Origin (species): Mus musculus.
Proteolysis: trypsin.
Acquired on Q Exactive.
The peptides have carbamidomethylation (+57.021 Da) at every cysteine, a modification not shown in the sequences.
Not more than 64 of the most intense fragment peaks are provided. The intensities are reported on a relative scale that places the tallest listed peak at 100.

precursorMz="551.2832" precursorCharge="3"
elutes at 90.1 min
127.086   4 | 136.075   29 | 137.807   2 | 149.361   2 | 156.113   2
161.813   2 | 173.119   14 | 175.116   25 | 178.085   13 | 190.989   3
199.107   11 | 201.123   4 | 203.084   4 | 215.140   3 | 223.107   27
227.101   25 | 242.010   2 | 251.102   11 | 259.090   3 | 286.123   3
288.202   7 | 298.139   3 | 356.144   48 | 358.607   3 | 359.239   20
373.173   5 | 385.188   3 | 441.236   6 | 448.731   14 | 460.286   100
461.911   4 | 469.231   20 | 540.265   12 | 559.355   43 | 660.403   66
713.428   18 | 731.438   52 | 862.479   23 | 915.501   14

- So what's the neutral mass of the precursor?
  1650.828 Da, from (m/z − 1.00728) × 3.

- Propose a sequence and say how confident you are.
  YSPEEIAMATVTALR
Certainty: confident

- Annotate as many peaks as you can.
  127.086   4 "n/a" | 136.075   29 "immonium Y" | 137.807   2 "n/a" | 149.361   2 "n/a" | 156.113   2 "n/a"
161.813   2 "n/a" | 173.119   14 "n/a" | 175.116   25 "y_1" | 178.085   13 "n/a" | 190.989   3 "n/a"
199.107   11 "int. PE-CO" | 201.123   4 "int. TV" | 203.084   4 "int. AM" | 215.140   3 "n/a" | 223.107   27 "a_2"
227.101   25 "int. PE" | 242.010   2 "n/a" | 251.102   11 "b_2" | 259.090   3 "int. EE" | 286.123   3 "n/a"
288.202   7 "y_2" | 298.139   3 "n/a" | 356.144   48 "int. PEE" | 358.607   3 "n/a" | 359.239   20 "y_3"
373.173   5 "n/a" | 385.188   3 "n/a" | 441.236   6 "n/a" | 448.731   14 "n/a" | 460.286   100 "y_4"
461.911   4 "n/a" | 469.231   20 "int. PEEI" | 540.265   12 "int. PEEIA" | 559.355   43 "y_5" | 660.403   66 "y_6"
713.428   18 "y_7-H2O" | 731.438   52 "y_7" | 862.479   23 "y_8" | 915.501   14 "y_9-H2O"

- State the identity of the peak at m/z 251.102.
  m/z 251.102 is labelled b_2, which refers to the first 2 residues (YS), charge 1+.

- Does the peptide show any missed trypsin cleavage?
  There are none.

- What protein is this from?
  Fructose-bisphosphate aldolase C (Aldoc, P05063), residues 244 to 258.